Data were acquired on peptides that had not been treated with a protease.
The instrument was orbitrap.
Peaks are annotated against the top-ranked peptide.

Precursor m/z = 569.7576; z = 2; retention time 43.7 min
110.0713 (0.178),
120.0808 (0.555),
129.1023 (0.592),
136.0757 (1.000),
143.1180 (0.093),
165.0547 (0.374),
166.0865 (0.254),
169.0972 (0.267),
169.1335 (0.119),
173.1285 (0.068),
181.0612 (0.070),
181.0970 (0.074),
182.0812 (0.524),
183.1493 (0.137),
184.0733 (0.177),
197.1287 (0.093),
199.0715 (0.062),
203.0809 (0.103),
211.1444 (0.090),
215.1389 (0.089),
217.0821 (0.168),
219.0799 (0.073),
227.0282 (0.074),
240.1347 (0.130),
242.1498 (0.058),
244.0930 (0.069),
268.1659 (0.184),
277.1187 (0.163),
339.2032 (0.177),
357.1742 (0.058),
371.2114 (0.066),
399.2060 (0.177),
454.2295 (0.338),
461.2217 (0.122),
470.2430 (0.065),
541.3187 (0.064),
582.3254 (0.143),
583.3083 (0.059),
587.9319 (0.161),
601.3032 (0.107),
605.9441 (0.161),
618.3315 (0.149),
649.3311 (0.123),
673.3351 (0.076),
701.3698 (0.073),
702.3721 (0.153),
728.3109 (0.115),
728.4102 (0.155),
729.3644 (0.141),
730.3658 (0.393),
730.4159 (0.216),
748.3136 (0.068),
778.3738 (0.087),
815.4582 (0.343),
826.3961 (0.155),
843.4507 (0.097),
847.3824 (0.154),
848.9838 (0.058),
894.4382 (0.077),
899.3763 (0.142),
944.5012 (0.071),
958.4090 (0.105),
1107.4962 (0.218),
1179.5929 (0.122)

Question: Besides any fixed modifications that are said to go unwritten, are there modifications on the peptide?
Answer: No, there is none to report.

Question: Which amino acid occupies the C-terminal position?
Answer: It is tyrosine (Y).

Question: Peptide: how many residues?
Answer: It contains 9 residues.

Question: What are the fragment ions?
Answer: imm(Y) (136.0757) | y1 (182.0812) | a2 (217.0821) | b5 (583.3083) | b7 (826.3961) | y7 (894.4382)

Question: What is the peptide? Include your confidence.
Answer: DEKPLQDMY - 98%

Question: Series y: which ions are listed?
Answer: y1 and y7.

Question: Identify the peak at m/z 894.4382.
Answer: The m/z 894.4382 peak is y7, meaning the last 7 residues (KPLQDMY), charge 1+.

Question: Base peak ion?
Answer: Peak at m/z 136.0757, assigned imm(Y): the immonium ion of tyrosine.

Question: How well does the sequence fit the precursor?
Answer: Calculated m/z: 569.7579; error: -0.5 ppm.